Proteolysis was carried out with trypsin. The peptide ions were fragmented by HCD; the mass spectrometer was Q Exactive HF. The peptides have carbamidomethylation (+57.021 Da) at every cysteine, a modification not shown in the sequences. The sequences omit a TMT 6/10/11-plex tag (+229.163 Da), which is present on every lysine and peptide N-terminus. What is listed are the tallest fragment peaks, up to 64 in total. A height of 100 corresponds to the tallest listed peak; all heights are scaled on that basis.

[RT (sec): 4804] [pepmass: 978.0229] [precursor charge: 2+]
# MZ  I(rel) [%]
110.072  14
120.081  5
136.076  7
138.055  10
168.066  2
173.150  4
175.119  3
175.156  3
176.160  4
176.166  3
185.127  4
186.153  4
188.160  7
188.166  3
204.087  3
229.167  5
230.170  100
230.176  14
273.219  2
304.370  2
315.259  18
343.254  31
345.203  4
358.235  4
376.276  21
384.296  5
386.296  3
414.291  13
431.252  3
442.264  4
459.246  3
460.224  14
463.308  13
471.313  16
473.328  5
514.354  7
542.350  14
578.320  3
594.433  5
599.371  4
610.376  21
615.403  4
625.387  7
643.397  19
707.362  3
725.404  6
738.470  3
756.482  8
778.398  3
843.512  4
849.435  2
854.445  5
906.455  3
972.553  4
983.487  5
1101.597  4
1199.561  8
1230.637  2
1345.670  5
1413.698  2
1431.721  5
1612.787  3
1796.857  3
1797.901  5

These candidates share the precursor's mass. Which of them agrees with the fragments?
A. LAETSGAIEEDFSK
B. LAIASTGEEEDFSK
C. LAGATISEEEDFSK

Choice C, LAGATISEEEDFSK. In terms of matched b and y ions, the counts are 13 for A, 14 for B and 20 for C.

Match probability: 0.99
Peaks accounted for: 376.276 y1, 463.308 y2, 610.376 y3, 725.404 y4, 854.445 y5, 983.487 y6, 1199.561 y8, 1413.698 y10, 1612.787 y13, 343.254 b1, 414.291 b2, 471.313 b3, 542.350 b4, 643.397 b5, 756.482 b6, 843.512 b7, 972.553 b8, 1101.597 b9, 1230.637 b10, 1345.670 b11, 625.387 b5-18, 738.470 b6-18, 315.259 a1, 386.296 a2, 514.354 a4, 615.403 a5, 120.081 imm(F), 230.170 whole tag